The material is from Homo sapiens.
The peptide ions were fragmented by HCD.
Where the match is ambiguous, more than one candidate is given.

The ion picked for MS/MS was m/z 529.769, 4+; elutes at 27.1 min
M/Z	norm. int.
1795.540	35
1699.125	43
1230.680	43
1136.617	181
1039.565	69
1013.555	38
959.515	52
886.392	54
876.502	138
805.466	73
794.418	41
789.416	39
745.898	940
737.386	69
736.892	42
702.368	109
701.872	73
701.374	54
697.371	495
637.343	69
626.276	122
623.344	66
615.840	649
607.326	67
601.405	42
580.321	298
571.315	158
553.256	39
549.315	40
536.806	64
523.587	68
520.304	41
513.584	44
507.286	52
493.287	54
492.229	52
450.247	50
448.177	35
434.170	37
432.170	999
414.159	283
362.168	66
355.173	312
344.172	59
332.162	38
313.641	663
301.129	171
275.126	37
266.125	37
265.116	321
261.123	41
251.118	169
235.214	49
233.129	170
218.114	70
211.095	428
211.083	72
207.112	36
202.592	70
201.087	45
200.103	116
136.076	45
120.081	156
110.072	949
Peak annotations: y2 +QA = 218.11, y3 +H = 355.17, y4 +H = 492.23, y6 +PL = 702.37, y8 +TR = 959.52, y9++ +L = 536.81, y10++ +S = 580.32, y11 +A = 1230.68, y11++ = 615.84, y12++ +Y = 697.37, y13++ +P = 745.90, y14++ +P = 794.42, b2 +HY = 301.13, b3 +M = 432.17, b4++ +P = 265.12, b5 +P = 626.28, b5++ = 313.64, b6++ +P = 362.17, b7 +Y = 886.39, y2-H2O = 200.10, y2-NH3 = 201.09, y10-H2O++ = 571.32, y11-NH3++ = 607.33, y13-H2O++ = 736.89, y13-NH3++ = 737.39, b3-H2O = 414.16, internal PY-CO = 233.13, internal PY = 261.12, internal HQ = 266.13, internal HH = 275.13, internal PYA = 332.16, immonium H = 110.07, immonium Y = 136.08
Best hit: HYMPPPYASLTRPLHHQA
Confidence in the match: secure
Modified residues: none
Formula: C97H142N28O24S
Calculated mass: 2115.0472 Da
Order not fixed by the main ion series: H1-Y2, T11-R12, P13-L14, Q17-A18